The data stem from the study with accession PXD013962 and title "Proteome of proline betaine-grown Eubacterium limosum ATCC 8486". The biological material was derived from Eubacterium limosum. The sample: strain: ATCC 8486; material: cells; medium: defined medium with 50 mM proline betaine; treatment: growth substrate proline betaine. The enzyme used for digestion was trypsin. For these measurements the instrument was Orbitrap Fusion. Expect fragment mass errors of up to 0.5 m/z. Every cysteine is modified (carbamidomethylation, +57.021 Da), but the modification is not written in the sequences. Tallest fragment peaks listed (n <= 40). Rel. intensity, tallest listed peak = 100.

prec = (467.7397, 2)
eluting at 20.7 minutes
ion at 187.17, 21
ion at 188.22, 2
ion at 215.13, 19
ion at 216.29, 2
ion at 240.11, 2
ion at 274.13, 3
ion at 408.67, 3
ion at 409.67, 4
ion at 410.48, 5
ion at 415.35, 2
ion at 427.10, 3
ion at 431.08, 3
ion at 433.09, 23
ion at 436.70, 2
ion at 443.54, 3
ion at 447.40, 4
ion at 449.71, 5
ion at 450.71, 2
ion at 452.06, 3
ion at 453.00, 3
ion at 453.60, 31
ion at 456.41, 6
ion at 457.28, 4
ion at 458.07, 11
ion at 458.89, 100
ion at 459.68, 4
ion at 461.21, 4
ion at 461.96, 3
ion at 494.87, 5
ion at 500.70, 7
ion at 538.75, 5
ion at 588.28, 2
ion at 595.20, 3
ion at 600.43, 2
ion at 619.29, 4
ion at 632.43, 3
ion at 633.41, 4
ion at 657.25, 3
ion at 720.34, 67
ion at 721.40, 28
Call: TLTDDEIK - 90%
Modifications: none | Calculated monoisotopic mass: 933.4655 Da | Precursor mass error: -0.7 ppm | Intensity explained: 60% | Cleavages seen: 3 of 7 | Residues the ladder does not order: T1-L2, D5-K8
Fragment ions: 619.29 = y5 | 720.34 = y6 | 215.13 = b2 | 431.08 = b4 | 657.25 = b6-H2O | 187.17 = a2 | 458.89 = p-H2O^2 | 721.40 = y6 13C